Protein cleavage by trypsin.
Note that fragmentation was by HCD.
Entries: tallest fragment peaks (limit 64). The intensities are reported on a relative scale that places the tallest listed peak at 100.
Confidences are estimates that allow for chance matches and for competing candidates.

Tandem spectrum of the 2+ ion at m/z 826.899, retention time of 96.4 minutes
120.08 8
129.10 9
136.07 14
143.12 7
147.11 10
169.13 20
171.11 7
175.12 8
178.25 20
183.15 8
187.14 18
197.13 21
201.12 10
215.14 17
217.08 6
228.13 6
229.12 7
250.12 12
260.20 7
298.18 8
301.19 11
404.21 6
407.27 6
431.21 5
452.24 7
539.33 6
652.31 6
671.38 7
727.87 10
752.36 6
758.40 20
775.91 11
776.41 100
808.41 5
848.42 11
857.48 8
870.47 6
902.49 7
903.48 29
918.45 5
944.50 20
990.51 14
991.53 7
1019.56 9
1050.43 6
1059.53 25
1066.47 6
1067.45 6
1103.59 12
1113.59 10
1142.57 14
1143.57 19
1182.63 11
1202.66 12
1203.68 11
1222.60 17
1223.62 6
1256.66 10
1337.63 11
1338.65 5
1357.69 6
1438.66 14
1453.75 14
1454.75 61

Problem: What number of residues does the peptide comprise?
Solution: It contains 14 residues.

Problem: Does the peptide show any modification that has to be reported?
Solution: No.

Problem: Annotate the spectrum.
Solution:
mz,ion
147.11,y1+
260.20,y2+
407.27,y3+
671.38,y5+
758.40,y6+
857.48,y7+
944.50,y8+
1059.53,y9+
1222.60,y10+
1337.63,y11+
1438.66,y12+
215.14,b2+
431.21,b4+
129.10,y1-H2O+
197.13,b2-H2O+
298.18,b3-H2O+
187.14,a2+
120.08,F immonium
136.07,Y immonium

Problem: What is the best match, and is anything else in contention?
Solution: LTTDYDSVSTYFIK
Probability correct: 0.90

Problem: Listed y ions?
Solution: y1, y2, y3, y5, y6, y7, y8, y9, y10, y11 and y12.

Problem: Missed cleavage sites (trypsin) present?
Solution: Missed cleavages: none.

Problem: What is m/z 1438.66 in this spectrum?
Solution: Identity of m/z 1438.66: y12+ - the last 12 residues (TDYDSVSTYFIK), charge 1+.